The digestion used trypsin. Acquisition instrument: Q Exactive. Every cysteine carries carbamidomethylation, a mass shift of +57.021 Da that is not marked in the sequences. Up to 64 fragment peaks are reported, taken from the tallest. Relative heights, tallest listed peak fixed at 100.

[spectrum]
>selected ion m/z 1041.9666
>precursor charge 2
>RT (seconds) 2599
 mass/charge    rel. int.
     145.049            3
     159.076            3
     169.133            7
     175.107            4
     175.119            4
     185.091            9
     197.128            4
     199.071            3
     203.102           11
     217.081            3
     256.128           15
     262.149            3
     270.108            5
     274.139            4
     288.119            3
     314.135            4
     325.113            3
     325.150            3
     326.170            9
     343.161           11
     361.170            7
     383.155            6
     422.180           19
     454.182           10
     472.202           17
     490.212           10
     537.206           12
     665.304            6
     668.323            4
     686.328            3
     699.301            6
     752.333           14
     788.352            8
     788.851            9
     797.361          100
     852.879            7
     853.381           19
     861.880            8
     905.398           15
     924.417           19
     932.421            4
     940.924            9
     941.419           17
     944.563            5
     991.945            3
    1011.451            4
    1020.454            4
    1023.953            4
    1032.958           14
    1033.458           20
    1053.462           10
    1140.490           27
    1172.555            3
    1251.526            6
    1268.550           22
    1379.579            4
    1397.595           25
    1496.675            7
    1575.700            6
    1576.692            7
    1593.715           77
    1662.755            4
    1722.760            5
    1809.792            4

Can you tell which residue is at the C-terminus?
R, that is, arginine.

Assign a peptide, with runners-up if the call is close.
* TTASEPVEQSEATSKDCSR (99%)

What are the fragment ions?
mz,ion
797.36,y14++
1593.72,y14+
1140.49,y10+
1397.60,y12+
1268.55,y11+
1033.46,parent-NH3++
924.42,y8+
853.38,y7+
422.18,y3+
472.20,b5-H2O+
941.42,y17++ isotope
256.13,b3-H2O+
905.40,y16++
1032.96,parent-H2O++
752.33,y6+
537.21,y4+
203.10,b2+
343.16,b4-H2O+
1053.46,y9+
490.21,b5+
326.17,internal EPV
940.92,y17++
788.85,y14-NH3++
185.09,b2-H2O+
861.88,y15++
788.35,y14-H2O++
1496.68,y13+
169.13,internal PV-CO
852.88,y15-H2O++
361.17,b4+
1576.69,y14-NH3+
1575.70,y14-H2O+
665.30,y5+
699.30,y12++
1251.53,y11-NH3+
270.11,internal ASE-H2O
1722.76,y15+
1809.79,y16+
197.13,internal PV
668.32,b7-H2O+
314.14,internal SEP
274.14,b3+
175.12,y1+
175.11,a2+
1379.58,y12-H2O+
686.33,b7+
217.08,internal SE
199.07,internal SE-H2O
262.15,y2+
288.12,internal ASE
159.08,internal AS

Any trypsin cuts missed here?
Yes, 1; the enzyme did not cut after K15.

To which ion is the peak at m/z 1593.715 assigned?
m/z 1593.715 = y14+; the last 14 residues (PVEQSEATSKDCSR), charge 1+.

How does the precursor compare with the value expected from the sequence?
The computed m/z is 1041.9658; the error is therefore +0.7 ppm.

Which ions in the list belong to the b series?
b2, b3, b4, b5 and b7.